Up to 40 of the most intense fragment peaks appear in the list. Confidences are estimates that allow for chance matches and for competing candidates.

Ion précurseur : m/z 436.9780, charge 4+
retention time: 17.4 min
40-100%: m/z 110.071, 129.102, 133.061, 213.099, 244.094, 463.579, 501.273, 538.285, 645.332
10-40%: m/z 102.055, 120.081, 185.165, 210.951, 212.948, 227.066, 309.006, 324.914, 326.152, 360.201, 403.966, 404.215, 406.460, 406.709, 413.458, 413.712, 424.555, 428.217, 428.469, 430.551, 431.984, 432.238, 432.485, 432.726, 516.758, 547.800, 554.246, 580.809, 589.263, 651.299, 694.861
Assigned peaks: 213.099 -> y2 +HG; 554.246 -> y5 +GFH; 651.299 -> y6 +P; 326.152 -> y6++; 516.758 -> y10++; 580.809 -> y11++ +K; 645.332 -> y12++ +E; 430.551 -> y12+++; 694.861 -> y13++ +V; 463.579 -> y13+++; 501.273 -> y14+++ +I; 244.094 -> b2 +DQ; 547.800 -> b10++; 227.066 -> b2-NH3; 432.726 -> parent-NH3++++; 102.055 -> Imm-E; 110.071 -> Imm-H; 120.081 -> Imm-F
Top candidate: DQIVEKGRPAPGFHHG (99%)
Modified residues: none
Chemical formula: C77H117N25O22
Theoretical neutral mass: 1743.8805 Da
Precursor error: +1.4 ppm
Matched intensity: 53%
Cleavages seen: 8 of 15
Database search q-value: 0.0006
Taxon: Homo sapiens
Observed mass: 1743.883 Da
Order not shown by the fragments: D1-Q2, G7-A10, G12-H14, H15-G16

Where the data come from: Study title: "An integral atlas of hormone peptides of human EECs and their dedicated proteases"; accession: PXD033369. Biological source: Homo sapiens. Sample details: genotype: CPE knockout. No protease digestion was performed before the peptides were measured. Acquisition was done on Orbitrap Exploris 480.